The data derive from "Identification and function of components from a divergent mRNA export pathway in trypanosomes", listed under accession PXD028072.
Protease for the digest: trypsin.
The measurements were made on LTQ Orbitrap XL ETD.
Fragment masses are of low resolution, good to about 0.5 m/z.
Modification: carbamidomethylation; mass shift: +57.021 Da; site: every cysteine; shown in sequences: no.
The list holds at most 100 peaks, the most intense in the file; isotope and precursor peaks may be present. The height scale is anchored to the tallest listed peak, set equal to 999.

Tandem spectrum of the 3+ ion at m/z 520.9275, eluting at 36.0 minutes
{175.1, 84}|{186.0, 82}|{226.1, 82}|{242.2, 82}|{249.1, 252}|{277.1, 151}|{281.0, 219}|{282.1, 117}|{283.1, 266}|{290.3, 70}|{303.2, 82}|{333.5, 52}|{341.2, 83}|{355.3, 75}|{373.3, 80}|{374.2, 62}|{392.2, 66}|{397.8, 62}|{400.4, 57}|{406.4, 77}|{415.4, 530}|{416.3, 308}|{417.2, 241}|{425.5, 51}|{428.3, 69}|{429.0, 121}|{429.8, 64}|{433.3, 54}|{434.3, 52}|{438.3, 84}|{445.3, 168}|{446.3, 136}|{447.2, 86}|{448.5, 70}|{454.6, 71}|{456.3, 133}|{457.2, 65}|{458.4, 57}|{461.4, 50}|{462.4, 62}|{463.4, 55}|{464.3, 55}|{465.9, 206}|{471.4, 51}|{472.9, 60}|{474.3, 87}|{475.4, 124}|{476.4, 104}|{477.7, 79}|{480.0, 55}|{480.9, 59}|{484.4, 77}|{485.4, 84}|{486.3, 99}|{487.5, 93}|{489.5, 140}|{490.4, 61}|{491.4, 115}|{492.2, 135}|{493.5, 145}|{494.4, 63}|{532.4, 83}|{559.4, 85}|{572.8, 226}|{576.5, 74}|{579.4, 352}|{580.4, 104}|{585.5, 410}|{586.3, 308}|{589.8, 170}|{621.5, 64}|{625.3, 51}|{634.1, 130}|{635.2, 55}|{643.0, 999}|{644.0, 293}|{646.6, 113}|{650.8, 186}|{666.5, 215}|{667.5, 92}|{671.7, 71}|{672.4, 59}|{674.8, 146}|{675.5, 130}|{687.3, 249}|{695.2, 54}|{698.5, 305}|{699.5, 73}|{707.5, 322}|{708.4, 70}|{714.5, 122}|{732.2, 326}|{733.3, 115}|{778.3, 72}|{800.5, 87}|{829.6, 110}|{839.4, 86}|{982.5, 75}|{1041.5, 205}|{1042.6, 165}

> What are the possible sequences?
FEDKPDYSYLKR (99%)

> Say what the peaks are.
y_1	175.1
y_2	303.2
y_3	416.3
y_4	579.4
y_4++	290.3
y_5	666.5
y_6	829.6
y_6++	415.4
y_7++	472.9
y_8	1041.5
y_9++	585.5
y_10++	643.0
y_11++	707.5
b_2	277.1
b_3	392.2
b_6	732.2
b_8	982.5
y_11-H2O++	698.5
a_2	249.1
y_4 iso1	580.4
y_5 iso1	667.5
b_6 iso1	733.3
y_8 iso1	1042.6

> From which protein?
non-specific serine/threonine protein kinase (C4B63_111g39, A0A2V2URP5), residues 265 to 276; the same sequence is also encoded elsewhere (other genes: 24).

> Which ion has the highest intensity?
m/z 643.0, ion y_10++, the last 10 residues (DKPDYSYLKR), charge 2+.

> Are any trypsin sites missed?
1, C-terminal to K11.

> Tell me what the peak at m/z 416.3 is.
The annotation at m/z 416.3 is y_3, which stands for the last 3 residues (LKR), charge 1+.